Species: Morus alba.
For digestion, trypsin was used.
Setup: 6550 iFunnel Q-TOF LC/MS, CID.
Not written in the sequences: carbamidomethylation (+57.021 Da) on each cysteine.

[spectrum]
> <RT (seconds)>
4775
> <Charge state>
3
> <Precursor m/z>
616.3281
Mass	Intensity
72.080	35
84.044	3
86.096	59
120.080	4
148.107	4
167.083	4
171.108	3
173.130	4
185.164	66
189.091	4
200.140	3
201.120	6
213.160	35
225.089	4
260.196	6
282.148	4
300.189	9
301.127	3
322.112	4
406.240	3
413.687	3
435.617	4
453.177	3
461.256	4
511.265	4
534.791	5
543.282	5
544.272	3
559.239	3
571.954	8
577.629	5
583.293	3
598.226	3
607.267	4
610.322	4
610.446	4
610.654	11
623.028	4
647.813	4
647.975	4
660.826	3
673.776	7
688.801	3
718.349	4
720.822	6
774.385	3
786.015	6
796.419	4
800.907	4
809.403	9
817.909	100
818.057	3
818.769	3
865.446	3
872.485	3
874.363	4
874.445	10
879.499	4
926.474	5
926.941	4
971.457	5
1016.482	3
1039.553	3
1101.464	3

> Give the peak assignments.
* 260.196 = y2
* 926.474 = y7
* 1039.553 = y8
* 660.826 = y11^2
* 774.385 = y13^2
* 817.909 = y14^2
* 874.445 = y15^2
* 213.160 = b2
* 300.189 = b3
* 461.256 = b9^2
* 534.791 = b10^2
* 511.265 = y8-18^2
* 809.403 = y14-17^2
* 865.446 = y15-18^2
* 583.293 = b11-18^2
* 185.164 = a2
* 610.322 = precursor-18^3
* 610.654 = precursor-17^3
* 201.120 = int. IS
* 72.080 = V immonium
* 84.044 = E-18 immonium
* 86.096 = L/I immonium
* 120.080 = F immonium

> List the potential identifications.
1. VISLNSHGLFDFEQLK (prob. 95%)

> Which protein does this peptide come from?
Probable glucan 1,3-alpha-glucosidase (L484_014725, W9QEK2, Morus notabilis), residues 179 to 194 (not unique: other genes encoding it, 1).